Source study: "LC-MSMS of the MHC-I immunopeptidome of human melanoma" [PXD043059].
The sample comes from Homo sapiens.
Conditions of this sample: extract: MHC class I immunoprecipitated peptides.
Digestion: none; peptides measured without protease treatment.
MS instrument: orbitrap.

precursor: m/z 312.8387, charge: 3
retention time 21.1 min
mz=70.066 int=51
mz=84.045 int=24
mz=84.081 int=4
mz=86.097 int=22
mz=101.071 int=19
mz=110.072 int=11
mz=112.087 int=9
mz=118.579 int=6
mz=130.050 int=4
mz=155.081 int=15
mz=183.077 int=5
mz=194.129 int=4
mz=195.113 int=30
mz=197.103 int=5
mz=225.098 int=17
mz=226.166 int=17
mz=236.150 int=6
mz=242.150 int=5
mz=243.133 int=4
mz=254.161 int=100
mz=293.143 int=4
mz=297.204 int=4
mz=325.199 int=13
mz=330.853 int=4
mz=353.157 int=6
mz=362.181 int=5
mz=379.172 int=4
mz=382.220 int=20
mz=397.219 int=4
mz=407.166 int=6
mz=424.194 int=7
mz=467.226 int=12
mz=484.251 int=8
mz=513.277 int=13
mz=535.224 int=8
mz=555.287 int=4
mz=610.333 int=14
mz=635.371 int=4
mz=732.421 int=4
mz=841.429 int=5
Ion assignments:
254.161: b2
70.066: imm(P)
84.045: imm(Q-NH3)
86.097: imm(L/I)
382.220: b3
101.071: imm(Q)
225.098: internal-SH
226.166: a2
467.226: y4-NH3
110.072: imm(H)
112.087: imm(R-NH3)
484.251: y4
424.194: internal-QASH
118.579: b2-H2O^2
236.150: b2-H2O
353.157: internal-SHQ
242.150: y2-H2O
197.103: internal-SH-CO
555.287: y5
243.133: y2-NH3
397.219: y3
ID: RPQASHQL 99%
Mods: none
Chemical formula: C39H65N15O12
Monoisotopic mass: 935.4937 Da
Error: +0.6 ppm
Intensity explained: 71%
From protein: Uroporphyrinogen decarboxylase (UROD, P06132)
Position in protein: 184-191
Organism: Homo sapiens
Measured neutral mass: 935.494 Da
Residues whose order the peaks leave open: R1-P2, H6-L8